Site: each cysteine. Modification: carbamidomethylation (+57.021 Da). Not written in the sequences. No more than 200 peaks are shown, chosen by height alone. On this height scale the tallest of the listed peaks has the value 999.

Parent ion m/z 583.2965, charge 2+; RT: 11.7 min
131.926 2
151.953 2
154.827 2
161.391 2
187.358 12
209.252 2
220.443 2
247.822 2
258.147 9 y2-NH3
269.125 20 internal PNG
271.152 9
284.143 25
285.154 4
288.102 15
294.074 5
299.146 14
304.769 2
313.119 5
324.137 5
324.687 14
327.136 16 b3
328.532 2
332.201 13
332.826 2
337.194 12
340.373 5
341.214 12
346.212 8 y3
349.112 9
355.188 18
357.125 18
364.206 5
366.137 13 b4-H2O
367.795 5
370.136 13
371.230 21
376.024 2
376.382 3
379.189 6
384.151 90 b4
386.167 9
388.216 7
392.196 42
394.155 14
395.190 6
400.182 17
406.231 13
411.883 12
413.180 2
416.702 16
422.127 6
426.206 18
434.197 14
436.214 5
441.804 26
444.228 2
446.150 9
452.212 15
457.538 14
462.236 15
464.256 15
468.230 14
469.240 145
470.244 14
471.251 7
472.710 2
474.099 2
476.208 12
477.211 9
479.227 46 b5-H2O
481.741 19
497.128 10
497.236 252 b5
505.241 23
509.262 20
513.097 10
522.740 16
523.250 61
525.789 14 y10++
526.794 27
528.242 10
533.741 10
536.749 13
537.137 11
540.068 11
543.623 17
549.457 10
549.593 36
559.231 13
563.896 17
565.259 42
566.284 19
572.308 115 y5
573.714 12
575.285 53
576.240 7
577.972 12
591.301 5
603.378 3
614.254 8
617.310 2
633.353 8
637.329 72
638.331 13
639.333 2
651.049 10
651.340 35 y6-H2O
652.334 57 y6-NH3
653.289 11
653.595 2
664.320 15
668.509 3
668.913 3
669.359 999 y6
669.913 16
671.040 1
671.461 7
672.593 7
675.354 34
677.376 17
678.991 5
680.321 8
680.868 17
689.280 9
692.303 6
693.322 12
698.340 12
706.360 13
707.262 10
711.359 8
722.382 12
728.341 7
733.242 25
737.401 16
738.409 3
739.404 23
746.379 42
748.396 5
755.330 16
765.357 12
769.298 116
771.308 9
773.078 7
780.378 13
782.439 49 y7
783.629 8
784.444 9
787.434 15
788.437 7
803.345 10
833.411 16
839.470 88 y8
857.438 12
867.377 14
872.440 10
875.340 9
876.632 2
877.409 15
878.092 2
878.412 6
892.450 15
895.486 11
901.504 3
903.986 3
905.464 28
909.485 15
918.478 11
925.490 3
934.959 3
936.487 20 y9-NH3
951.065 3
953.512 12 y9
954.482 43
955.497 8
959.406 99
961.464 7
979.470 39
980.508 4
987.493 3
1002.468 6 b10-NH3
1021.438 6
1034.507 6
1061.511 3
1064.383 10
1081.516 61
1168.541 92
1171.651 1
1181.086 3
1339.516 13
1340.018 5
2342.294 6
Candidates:
1) DPNGLPPEAQK, 0.99
Formula: C50H80N14O18; Precursor error: +0.8 ppm; Intensity explained: 42%; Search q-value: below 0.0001; Protein: Retinol-binding protein 4 (RBP4, P02753); Taxon: Homo sapiens; Measured neutral mass: 1164.578 Da; Residues whose order the peaks leave open: P7-E8, A9-K11

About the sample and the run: Species sampled: Homo sapiens. Digestion of the proteins employed trypsin. Run on maXis.